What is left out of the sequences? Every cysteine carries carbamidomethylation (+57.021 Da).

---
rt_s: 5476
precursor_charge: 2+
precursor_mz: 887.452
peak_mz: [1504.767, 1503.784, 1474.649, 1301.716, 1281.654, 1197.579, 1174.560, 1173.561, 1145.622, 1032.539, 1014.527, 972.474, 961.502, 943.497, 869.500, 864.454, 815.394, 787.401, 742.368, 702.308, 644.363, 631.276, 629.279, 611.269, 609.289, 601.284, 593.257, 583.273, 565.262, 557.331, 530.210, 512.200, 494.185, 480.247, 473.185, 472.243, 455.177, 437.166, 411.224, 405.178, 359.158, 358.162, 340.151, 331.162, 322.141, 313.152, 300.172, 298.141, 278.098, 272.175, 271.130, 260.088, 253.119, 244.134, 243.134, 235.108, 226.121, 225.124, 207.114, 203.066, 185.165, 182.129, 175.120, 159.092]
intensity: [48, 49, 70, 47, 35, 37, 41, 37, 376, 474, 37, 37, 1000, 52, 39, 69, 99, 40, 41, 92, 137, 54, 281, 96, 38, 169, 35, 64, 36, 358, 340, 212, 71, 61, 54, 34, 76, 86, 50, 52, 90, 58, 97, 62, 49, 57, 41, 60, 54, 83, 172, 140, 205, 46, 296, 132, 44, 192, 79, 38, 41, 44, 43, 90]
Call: [Acetyl]-EVSDGVIAPGYSPEALK (85%)
Modifications: acetylation on the N-terminus; Formula: C79H124N18O28; Calculated mass: 1772.8832 Da; From protein: Bifunctional purine biosynthesis protein ATIC (A0A8R2HNV9); Precursor neutral mass: 1772.889 Da; Order not fixed by the main ion series: E1-V2, G10-Y11, P13-K17
Peak assignments: 203.066 = int(SD), 226.121 = int(APG), 243.134 = a2, 253.119 = b2-H2O, 260.088 = int(SDG), 271.130 = b2, 298.141 = int(PEA), 340.151 = b3-H2O, 358.162 = b3, 359.158 = int(VSDG), 405.178 = int(PGYS), 411.224 = int(PEAL), 455.177 = b4-H2O, 473.185 = b4, 512.200 = b5-H2O, 530.210 = b5, 557.331 = y5, 601.284 = a6, 611.269 = b6-H2O, 629.279 = b6, 631.276 = int(PGYSPE), 644.363 = y6, 742.368 = b7, 864.454 = y8, 943.497 = y9-H2O, 961.502 = y9, 1014.527 = y10-H2O, 1032.539 = y10, 1145.622 = y11, 1301.716 = y13, 1503.784 = y15

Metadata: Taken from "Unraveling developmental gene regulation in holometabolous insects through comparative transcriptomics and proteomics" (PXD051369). Sample source (organism): Bombyx mori. Proteins were proteolysed with trypsin. MS2 spectra: HCD, acquired on Orbitrap Exploris 480.